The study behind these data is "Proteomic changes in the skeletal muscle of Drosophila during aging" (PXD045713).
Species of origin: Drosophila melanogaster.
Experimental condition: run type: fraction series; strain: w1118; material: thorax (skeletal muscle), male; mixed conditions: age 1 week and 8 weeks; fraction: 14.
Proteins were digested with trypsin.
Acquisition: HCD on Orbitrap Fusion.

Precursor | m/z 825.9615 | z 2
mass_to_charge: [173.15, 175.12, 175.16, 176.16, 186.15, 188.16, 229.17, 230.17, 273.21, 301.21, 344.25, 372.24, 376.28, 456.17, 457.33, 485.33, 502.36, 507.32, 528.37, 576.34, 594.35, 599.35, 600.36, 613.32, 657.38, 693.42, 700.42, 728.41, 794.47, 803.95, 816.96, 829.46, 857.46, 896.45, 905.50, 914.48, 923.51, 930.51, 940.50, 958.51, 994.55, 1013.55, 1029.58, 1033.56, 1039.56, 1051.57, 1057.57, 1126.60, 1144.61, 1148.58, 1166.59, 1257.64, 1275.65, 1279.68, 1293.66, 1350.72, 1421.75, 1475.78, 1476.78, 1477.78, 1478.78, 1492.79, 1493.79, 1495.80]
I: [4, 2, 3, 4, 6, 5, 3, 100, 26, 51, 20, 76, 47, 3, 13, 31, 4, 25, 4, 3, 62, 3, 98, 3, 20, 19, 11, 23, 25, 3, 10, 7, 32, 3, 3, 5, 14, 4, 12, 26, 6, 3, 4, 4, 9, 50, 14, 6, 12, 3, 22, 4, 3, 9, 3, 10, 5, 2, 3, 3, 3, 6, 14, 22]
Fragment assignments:
376.28  y1
507.32  y2
594.35  y3
693.42  y4
794.47  y5
923.51  y6
994.55  y7
1051.57  y8
1166.59  y9
1279.68  y10
1350.72  y11
301.21  b1
372.24  b2
485.33  b3
600.36  b4
657.38  b5
728.41  b6
857.46  b7
958.51  b8
1057.57  b9
1144.61  b10
1275.65  b11
576.34  y3-H2O
905.50  y6-H2O
1033.56  y8-H2O
1148.58  y9-H2O
940.50  b8-H2O
1039.56  b9-H2O
1126.60  b10-H2O
1257.64  b11-H2O
273.21  a1
344.25  a2
457.33  a3
700.42  a6
829.46  a7
930.51  a8
1029.58  a9
816.96  p-H2O²⁺
230.17  intact tag
Rank 1: [+229.1629]-AAIDGAETVSMK[+229.1629], probability 99%
Modified residues: a TMT 6/10/11-plex tag on the N-terminus and a TMT 6/10/11-plex tag on K12; Precursor mass error: +1.2 ppm; Intensity explained: 88%; Backbone bonds with an ion: 11 of 11; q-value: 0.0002; Measured neutral mass: 1649.908 Da; Order not shown by the fragments: none